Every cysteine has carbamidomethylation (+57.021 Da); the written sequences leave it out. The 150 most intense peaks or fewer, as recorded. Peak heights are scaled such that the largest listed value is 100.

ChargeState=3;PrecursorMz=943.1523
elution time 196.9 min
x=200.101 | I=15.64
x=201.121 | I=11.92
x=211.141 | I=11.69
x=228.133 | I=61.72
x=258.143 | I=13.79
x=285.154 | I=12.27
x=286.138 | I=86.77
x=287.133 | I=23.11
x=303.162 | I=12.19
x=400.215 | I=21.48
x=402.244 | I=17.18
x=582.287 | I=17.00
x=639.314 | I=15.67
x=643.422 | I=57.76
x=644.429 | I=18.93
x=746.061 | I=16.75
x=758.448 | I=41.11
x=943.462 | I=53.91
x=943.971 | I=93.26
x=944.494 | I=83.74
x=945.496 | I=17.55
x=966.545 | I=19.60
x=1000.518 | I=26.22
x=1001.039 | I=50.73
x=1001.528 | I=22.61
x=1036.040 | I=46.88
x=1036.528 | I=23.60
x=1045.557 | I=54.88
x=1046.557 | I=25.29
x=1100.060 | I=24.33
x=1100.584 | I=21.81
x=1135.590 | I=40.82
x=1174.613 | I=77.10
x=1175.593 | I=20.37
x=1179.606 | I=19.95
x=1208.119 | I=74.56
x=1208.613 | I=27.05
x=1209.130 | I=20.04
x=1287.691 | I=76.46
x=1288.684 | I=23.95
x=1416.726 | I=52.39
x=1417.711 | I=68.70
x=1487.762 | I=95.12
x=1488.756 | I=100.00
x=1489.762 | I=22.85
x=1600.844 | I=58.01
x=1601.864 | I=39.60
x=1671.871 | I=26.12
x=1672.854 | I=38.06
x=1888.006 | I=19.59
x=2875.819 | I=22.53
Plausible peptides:
1. ADVQGSAQALSQAIAELETADDKLQVR	near certain, 99%
Theoretical neutral mass: 2826.4359 Da
Precursor error: -0.3 ppm
Bond coverage: 12 of 26
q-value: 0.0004
Neutral mass: 2826.435 Da
Residues the ladder does not order: A1-V3, Q4-S6, A7-Q8, A9-Q12, L17-E18, T19-D21, K23-L24, Q25-R27
Fragment ions: 200.101 -> int AQ | 201.121 -> int LS | 228.133 -> int VQ | 258.143 -> a_3 | 285.154 -> int VQG | 286.138 -> b_3 | 287.133 -> int SAQ | 400.215 -> int QALS | 402.244 -> y_3 | 643.422 -> y_5 | 644.429 -> y_5 isotope | 758.448 -> y_6 | 1036.040 -> y_19²⁺ | 1045.557 -> y_9 | 1046.557 -> y_9 isotope | 1135.590 -> y_21²⁺ | 1287.691 -> y_11 | 1288.684 -> y_11 isotope | 1416.726 -> y_12 | 1487.762 -> y_13 | 1488.756 -> y_13 isotope | 1489.762 -> y_13 2nd isotope | 1600.844 -> y_14 | 1671.871 -> y_15

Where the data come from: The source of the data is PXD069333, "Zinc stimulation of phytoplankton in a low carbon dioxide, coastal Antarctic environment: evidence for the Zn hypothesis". Conditions of this sample: organism: marine phytoplankton community (marine metagenome); material: seawater particulate biomass on GFF filter; setting: coastal Antarctic surface ocean, shipboard incubation; treatment: iron. The protease used was trypsin. Instrument of acquisition: Orbitrap Fusion.